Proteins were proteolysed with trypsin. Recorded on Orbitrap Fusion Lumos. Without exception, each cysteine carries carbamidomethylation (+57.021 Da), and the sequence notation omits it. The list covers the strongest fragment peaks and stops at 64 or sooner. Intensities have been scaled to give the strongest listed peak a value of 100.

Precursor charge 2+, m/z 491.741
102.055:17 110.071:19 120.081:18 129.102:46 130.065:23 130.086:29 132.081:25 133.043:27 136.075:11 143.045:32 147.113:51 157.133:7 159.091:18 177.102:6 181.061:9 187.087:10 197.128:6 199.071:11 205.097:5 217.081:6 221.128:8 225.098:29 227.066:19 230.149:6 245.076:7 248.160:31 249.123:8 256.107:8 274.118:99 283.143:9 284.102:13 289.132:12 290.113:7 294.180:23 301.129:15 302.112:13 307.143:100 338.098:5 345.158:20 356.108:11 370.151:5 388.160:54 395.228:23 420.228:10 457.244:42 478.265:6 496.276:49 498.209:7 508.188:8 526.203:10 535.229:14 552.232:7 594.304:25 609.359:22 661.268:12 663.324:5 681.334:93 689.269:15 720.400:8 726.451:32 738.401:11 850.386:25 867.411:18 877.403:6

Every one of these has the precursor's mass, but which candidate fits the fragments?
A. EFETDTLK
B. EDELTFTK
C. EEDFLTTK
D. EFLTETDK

B - EDELTFTK. Matched b and y ion counts: 1 for A, 7 for B, 3 for C and 1 for D.

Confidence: 0.99
Ions assigned:
102.06  a1
120.08  imm. F
129.10  y1-H2O
130.09  y1-NH3
147.11  y1
217.08  a2
227.07  b2-H2O
230.15  y2-H2O
245.08  b2
248.16  y2
356.11  b3-H2O
395.23  y3
478.27  y4-H2O
496.28  y4
609.36  y5
738.40  y6